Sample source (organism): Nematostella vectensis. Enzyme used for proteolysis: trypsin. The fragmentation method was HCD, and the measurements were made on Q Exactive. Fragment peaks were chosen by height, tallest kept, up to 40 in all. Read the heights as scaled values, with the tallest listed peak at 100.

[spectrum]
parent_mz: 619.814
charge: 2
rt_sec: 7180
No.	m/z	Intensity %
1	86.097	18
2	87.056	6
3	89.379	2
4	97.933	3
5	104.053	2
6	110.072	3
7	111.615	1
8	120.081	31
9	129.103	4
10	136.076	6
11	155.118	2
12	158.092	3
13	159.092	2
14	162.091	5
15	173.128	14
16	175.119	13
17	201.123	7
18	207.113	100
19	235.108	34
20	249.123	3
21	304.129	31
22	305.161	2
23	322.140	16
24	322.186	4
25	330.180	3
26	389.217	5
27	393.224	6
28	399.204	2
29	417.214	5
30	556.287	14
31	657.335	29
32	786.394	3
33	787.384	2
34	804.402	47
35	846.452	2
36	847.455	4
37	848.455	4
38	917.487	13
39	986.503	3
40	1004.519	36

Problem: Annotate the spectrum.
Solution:
m/z 175.119: y1
m/z 322.186: y2
m/z 393.224: y3
m/z 556.287: y4
m/z 657.335: y5
m/z 804.402: y6
m/z 917.487: y7
m/z 1004.519: y8
m/z 235.108: b2
m/z 322.140: b3
m/z 158.092: y1-NH3
m/z 305.161: y2-NH3
m/z 786.394: y6-H2O
m/z 986.503: y8-H2O
m/z 304.129: b3-H2O
m/z 417.214: b4-H2O
m/z 207.113: a2
m/z 173.128: internal-SL-CO
m/z 201.123: internal-SL
m/z 249.123: internal-FT
m/z 86.097: imm(L/I)
m/z 120.081: imm(F)
m/z 136.076: imm(Y)

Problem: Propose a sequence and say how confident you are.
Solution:
* SFSLFTYAFR 99%